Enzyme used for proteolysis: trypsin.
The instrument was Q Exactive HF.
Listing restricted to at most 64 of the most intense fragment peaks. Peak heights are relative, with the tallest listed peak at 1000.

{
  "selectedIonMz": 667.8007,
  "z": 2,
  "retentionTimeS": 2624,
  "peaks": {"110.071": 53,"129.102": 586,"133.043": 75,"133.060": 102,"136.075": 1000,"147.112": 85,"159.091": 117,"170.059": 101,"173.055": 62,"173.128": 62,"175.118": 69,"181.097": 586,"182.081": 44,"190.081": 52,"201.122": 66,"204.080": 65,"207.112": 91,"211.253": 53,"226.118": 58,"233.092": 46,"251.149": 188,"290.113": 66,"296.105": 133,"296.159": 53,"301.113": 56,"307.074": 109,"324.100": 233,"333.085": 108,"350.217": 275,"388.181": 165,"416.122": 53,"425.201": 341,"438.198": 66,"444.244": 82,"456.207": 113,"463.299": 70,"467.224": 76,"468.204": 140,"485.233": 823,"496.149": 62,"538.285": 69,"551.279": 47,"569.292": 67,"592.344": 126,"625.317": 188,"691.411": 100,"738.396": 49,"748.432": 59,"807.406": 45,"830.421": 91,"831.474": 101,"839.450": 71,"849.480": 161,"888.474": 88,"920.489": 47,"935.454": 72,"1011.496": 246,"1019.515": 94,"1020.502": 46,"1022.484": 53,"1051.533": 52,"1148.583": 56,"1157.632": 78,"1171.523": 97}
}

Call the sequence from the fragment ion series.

The precursor has m/z 667.8007 and charge 2+, which gives a neutral mass of 1333.587 Da.

y ladder, starting at 19.018 for water plus a proton, read from the C-terminus:
y1 182.081: +163.063 = Y
y3 425.201: +243.120 = a gap that fits D + K, or G + W, or R + S (order open)
y4 538.285: +113.084 = L/I
y5 625.317: +87.032 = S
y6 738.396: +113.079 = L/I
y7 839.450: +101.054 = T
y9 1011.496: +172.046 = a gap that fits D + G (order open)
y10 1171.523: +160.027 = C(+57.02)
Subtract the last y ion from the whole peptide (MH+): 163.07 = Y

b-ion series, N-terminus onward, starting at 1.007 (a proton):
b2 324.100: +323.093 = a gap that fits C(+57.02) + Y (order open)
b4 496.149: +172.049 = a gap that fits D + G (order open)

Result: YC[+57.0215](172.049 Da)TLSL(243.120 Da)Y, incomplete where a mass is shown. Each L may be isoleucine.

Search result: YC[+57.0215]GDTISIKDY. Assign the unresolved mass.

- GD: calculated 172.048, observed 172.049
- KD: calculated 243.122, observed 243.120
Its calculated mass is 1333.586 Da, and the precursor gives 1333.587.

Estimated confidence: almost certain, 99%
Fragment ions: 182.081 y1 +Y, 425.201 y3 +KD, 538.285 y4 +I, 625.317 y5 +S, 738.396 y6 +I, 839.450 y7 +T, 1011.496 y9 +GD, 1171.523 y10 +C[+57.0215], 324.100 b2 +YC[+57.0215], 496.149 b4 +GD, 296.105 a2, 333.085 internal C[+57.0215]GD, 444.244 internal SIKD, 133.043 imm C(cam), 136.075 imm Y